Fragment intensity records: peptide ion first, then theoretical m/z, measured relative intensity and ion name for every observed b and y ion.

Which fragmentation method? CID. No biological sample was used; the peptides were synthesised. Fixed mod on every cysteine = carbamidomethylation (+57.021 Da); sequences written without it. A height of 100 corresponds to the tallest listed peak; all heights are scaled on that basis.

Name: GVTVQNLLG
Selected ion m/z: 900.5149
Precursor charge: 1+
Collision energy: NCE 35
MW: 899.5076
m/z;Relative intensity;annotation
357.213;2.0;b4
485.272;5.0;b5
544.309;10.0;y5
599.315;6.0;b6
643.377;5.0;y6
712.399;65.0;b7
744.425;7.0;y7
825.483;100.0;b8

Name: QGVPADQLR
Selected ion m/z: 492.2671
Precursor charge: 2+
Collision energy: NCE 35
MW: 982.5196
m/z;Relative intensity;annotation
186.087;4.0;b2
285.156;52.0;b3
288.203;4.0;y2
350.193;96.0;y6^2
399.727;6.0;y7^2
416.262;4.0;y3
531.289;8.0;y4
602.326;6.0;y5
699.378;100.0;y6

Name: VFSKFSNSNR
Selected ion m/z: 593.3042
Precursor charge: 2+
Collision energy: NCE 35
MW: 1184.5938
m/z;Relative intensity;annotation
247.144;6.0;b2
289.162;2.0;y2
334.176;7.0;b3
376.194;4.0;y3
426.720;14.0;y7^2
462.271;8.0;b4
470.236;38.0;y8^2
490.237;6.0;y4
543.770;23.0;y9^2
577.269;40.0;y5
609.340;10.0;b5
696.372;3.0;b6
724.337;100.0;y6
810.414;4.0;b7
852.432;9.0;y7
897.446;1.0;b8
939.464;25.0;y8
1011.489;2.0;b9

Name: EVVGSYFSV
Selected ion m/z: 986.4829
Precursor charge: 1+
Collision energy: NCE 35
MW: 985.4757
m/z;Relative intensity;annotation
352.187;5.0;y3
385.208;2.0;b4
472.240;8.0;b5
515.250;8.0;y4
602.282;9.0;y5
635.304;31.0;b6
659.304;30.0;y6
758.372;77.0;y7
782.372;100.0;b7
857.440;1.0;y8
869.404;83.0;b8

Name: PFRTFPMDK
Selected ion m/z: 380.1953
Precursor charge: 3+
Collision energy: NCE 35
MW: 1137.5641
m/z;Relative intensity;annotation
147.113;11.0;y1
201.118;3.0;b3^2
245.128;16.0;b2
251.642;3.0;b4^2
262.140;6.0;y2
319.154;2.0;y5^2
325.176;25.0;b5^2
369.678;1.0;y6^2
373.703;44.0;b6^2
393.180;5.0;y3
401.230;11.0;b3
439.223;8.0;b7^2
447.729;13.0;y7^2
490.233;40.0;y4
496.737;58.0;b8^2
502.277;3.0;b4
521.263;100.0;y8^2
649.346;19.0;b5

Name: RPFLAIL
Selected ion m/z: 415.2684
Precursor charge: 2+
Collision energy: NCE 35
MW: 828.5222
m/z;Relative intensity;annotation
132.102;21.0;y1
245.186;12.0;y2
254.161;9.0;b2
293.179;3.0;b5^2
316.223;15.0;y3
349.721;52.0;b6^2
401.230;2.0;b3
514.314;6.0;b4
576.376;5.0;y5
585.351;40.0;b5
698.435;100.0;b6

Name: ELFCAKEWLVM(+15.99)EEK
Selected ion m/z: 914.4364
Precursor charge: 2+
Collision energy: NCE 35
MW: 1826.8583
m/z;Relative intensity;annotation
276.155;9.4;y2
390.202;6.2;b3
405.198;9.4;y3
532.747;9.4;b8^2
550.233;6.2;b4
552.233;46.9;y4
589.289;3.1;b9^2
604.305;6.2;y9^2
621.270;18.8;b5
638.823;6.2;b10^2
639.824;6.2;y10^2
651.302;40.6;y5
712.341;9.4;b11^2
719.839;34.4;y11^2
749.365;34.4;b6
764.386;40.6;y6
776.862;6.2;b12^2
793.373;100.0;y12^2
841.384;84.4;b13^2
849.915;37.5;y13^2
878.408;59.4;b7
950.465;75.0;y7
1064.487;31.2;b8
1079.508;93.8;y8
1177.571;34.4;b9
1207.603;56.2;y9
1276.639;46.9;b10
1278.640;40.6;y10
1423.675;12.5;b11
1438.671;18.8;y11
1552.717;15.6;b12
1585.739;9.4;y12
1681.760;12.5;b13

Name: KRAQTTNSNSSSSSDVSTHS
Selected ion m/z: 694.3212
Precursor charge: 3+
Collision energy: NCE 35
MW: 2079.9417
m/z;Relative intensity;annotation
243.109;9.0;y2
285.203;3.0;b2
344.156;5.0;y3
400.722;5.0;b7^2
431.188;28.0;y4
444.238;11.0;b8^2
484.299;17.0;b4
497.210;4.0;y10^2
501.260;38.0;b9^2
530.257;46.0;y5
540.726;4.0;y11^2
544.776;37.0;b10^2
585.347;6.0;b5
588.292;37.0;b11^2
597.747;8.0;y12^2
631.808;37.0;b12^2
641.263;28.0;y13^2
645.284;34.0;y6
675.324;26.0;b13^2
686.394;2.0;b6
718.840;5.0;b14^2
732.316;35.0;y7
748.808;3.0;y15^2
776.353;100.0;b15^2
799.332;5.0;y16^2
800.437;14.0;b7
819.348;56.0;y8
825.888;40.0;b16^2
863.362;1.0;y17^2
869.404;24.0;b17^2
887.469;7.0;b8
898.880;8.0;y18^2
906.380;78.0;y9
919.927;72.0;b18^2
976.931;15.0;y19^2
988.457;1.0;b19^2
993.412;51.0;y10
1001.512;11.0;b9
1080.444;39.0;y11
1088.544;3.0;b10
1194.487;10.0;y12
1281.519;5.0;y13
1395.562;3.0;y14

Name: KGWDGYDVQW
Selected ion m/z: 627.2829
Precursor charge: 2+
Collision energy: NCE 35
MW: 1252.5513
m/z;Relative intensity;annotation
205.097;22.0;y1
333.156;14.0;y2
372.203;1.0;b3
432.224;2.0;y3
461.209;7.0;b8^2
487.230;4.0;b4
525.238;13.0;b9^2
547.251;5.0;y4
707.315;11.0;b6
767.336;2.0;y6
822.342;10.0;b7
921.410;41.0;b8
1049.469;100.0;b9

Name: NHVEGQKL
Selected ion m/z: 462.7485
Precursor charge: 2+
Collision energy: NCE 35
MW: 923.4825
m/z;Relative intensity;annotation
240.614;3.0;b4^2
252.109;24.0;b2
260.197;6.0;y2
333.154;5.0;b6^2
351.178;24.0;b3
388.255;23.0;y3
397.201;50.0;b7^2
405.727;100.0;y7^2
445.277;73.0;y4
480.220;13.0;b4
537.242;5.0;b5
574.320;34.0;y5
665.300;24.0;b6
673.388;16.0;y6
793.395;4.0;b7

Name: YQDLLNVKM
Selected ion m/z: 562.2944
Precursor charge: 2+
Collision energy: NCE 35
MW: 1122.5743
m/z;Relative intensity;annotation
278.153;18.0;y2
292.129;40.0;b2
377.222;8.0;y3
407.156;17.0;b3
480.763;12.0;y8^2
487.769;15.0;b8^2
491.265;22.0;y4
520.240;17.0;b4
604.349;21.0;y5
633.324;14.0;b5
717.433;14.0;y6
747.367;9.0;b6
832.460;100.0;y7
846.436;25.0;b7
960.518;4.0;y8
974.531;8.0;b8